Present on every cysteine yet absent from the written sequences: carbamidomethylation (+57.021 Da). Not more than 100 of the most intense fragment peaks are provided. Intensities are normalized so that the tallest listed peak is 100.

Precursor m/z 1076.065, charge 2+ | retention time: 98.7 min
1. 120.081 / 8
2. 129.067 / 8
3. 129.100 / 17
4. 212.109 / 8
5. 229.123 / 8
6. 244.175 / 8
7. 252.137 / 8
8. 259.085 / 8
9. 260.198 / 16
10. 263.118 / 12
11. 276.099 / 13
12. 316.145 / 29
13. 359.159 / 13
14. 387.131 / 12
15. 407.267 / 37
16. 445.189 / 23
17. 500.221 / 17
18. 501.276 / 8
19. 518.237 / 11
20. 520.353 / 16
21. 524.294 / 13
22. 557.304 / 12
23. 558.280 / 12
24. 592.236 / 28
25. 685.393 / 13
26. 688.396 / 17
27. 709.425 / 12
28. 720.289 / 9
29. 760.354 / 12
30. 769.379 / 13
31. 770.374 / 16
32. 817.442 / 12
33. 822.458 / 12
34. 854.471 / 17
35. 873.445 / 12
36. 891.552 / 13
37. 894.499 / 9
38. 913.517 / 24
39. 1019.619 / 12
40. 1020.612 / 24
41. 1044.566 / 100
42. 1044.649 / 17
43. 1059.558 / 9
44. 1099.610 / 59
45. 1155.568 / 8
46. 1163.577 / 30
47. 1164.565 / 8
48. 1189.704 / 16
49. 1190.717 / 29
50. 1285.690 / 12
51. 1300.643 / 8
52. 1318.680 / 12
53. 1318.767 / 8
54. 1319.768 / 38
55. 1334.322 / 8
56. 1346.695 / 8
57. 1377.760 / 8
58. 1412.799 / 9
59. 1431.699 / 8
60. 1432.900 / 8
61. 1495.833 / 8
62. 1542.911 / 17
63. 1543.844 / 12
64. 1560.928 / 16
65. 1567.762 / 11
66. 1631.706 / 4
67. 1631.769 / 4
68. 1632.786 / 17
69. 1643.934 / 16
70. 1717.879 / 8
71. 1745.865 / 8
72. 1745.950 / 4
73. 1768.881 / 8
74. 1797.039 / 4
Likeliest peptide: SDLEM[Oxidation]QIEGLKEELIFLK (very strong)
Mods: oxidation on M5 | Elemental formula: C96H159N21O32S | Bonds covered: 10 of 17 | Observed mass: 2150.115 Da
Assignments:
120.081	immonium F
260.198	y2
316.145	b3
407.267	y3
445.189	b4
520.353	y4
592.236	b5
720.289	b6
769.379	b7-CH4SO
1019.619	y8
1189.704	y10
1318.767	y11
1631.769	b14

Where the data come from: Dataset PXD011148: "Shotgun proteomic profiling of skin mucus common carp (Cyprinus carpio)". The origin of the sample is Cyprinus carpio. Experimental condition: material: skin mucus; treatment: Ichthyophthirius multifiliis exposure by cohabitation; time: 1 day post-exposure; group: exposed 1 day. Protein digestion was performed with trypsin. Instrument | TripleTOF 5600.